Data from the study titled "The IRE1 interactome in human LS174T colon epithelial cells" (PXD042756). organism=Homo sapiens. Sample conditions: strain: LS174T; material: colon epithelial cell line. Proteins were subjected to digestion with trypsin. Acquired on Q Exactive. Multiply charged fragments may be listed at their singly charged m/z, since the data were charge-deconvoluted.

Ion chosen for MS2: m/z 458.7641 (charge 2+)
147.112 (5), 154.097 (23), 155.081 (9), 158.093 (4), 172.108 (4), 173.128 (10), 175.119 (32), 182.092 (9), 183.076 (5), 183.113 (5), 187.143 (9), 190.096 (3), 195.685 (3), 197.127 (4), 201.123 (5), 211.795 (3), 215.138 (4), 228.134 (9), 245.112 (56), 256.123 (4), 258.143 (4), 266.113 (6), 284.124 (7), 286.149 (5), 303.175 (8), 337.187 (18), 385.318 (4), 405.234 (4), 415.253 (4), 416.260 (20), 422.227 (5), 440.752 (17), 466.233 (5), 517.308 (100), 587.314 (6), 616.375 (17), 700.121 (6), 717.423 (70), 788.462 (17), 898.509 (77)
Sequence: QATVTIQR (confident, 99%)
Chemical formula: C38H69N13O13
Monoisotopic mass: 915.5138 Da
Precursor error: -0.1 ppm
From protein: Centrosomal protein of 131 kDa (CEP131, Q9UPN4)
Protein positions: 270-277
Measured neutral mass: 915.514 Da
Specificity: one end was not made by the enzyme
Stretches of unproven order: none
Peak assignments: y1-NH3 at 158.093; a2 at 172.108; internal TV-CO at 173.128; y1 at 175.119; b2-H2O at 182.092; b2-NH3 at 183.076; internal TV-H2O at 183.113; internal TI-CO at 187.143; internal TI-H2O at 197.127; internal TV at 201.123; internal TI at 215.138; b3-NH3 at 284.124; y2-NH3 at 286.149; y2 at 303.175; internal TVTI at 415.253; y3 at 416.260; y4 at 517.308; y5 at 616.375; y6 at 717.423; y7 at 788.462